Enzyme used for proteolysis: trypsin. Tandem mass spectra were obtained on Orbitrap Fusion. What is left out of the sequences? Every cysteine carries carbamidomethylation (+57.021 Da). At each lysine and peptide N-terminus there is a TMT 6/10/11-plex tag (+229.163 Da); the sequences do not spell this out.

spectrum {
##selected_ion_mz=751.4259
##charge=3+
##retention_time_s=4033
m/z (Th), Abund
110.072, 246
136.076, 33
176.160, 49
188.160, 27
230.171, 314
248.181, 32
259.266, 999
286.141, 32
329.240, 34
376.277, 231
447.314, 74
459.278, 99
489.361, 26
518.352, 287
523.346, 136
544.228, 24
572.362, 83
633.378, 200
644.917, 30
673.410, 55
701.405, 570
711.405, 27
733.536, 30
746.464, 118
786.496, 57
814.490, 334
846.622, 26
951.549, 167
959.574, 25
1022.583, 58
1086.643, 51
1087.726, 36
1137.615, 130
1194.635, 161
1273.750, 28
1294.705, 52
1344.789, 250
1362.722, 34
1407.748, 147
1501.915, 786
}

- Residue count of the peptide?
  18 residues in total.

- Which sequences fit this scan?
  * TGAIEIHADGVNVLN(+0.98)AAK (almost certain, 99%)

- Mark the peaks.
  110.07 is H immonium | 230.17 is intact tag | 376.28 is y1 | 447.31 is y2 | 459.28 is b3 | 518.35 is y3 | 572.36 is b4 | 633.38 is y4 | 673.41 is a5 | 701.41 is b5 | 746.46 is y5 | 786.50 is a6 | 814.49 is b6 | 951.55 is b7 | 959.57 is y7 | 1022.58 is b8 | 1137.62 is b9 | 1194.64 is b10 | 1407.75 is b12

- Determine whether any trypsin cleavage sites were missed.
  No.

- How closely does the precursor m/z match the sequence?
  With a calculated m/z of 751.4265, the error comes to -0.9 ppm.

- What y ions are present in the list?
  y1, y2, y3, y4, y5 and y7.

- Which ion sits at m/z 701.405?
  The ion observed at m/z 701.405 is b5. It represents the first 5 residues (TGAIE), charge 1+.